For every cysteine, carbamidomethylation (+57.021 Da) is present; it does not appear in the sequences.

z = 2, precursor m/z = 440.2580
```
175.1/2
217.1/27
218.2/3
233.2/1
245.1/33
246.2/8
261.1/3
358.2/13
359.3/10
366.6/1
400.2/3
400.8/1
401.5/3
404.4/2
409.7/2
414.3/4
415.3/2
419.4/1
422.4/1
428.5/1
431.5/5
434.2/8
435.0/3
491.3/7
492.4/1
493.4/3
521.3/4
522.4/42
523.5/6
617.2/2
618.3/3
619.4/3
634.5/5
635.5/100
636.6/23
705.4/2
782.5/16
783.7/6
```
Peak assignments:
m/z 175.1: y1
m/z 246.2: y2
m/z 359.3: y3
m/z 522.4: y4
m/z 635.5: y5
m/z 782.5: y6
m/z 245.1: b2
m/z 358.2: b3
m/z 521.3: b4
m/z 634.5: b5
m/z 705.4: b6
m/z 217.1: a2
m/z 493.4: a4
m/z 523.5: y4 isotope
m/z 636.6: y5 isotope
m/z 783.7: y6 isotope
Sequence: PFLYLAR
P(correct): 90%
Modifications: none | Chemical formula: C44H66N10O9 | Calculated monoisotopic mass: 878.5014 Da | Precursor error: +0.0 ppm | Cleavages seen: 6 of 6

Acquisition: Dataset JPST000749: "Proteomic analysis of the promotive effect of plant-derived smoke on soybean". The sample: organism: Glycine max (soybean). Protein cleavage by trypsin. The instrument used was LTQ Orbitrap. Low-resolution MS/MS; allow 0.5 m/z on fragment masses.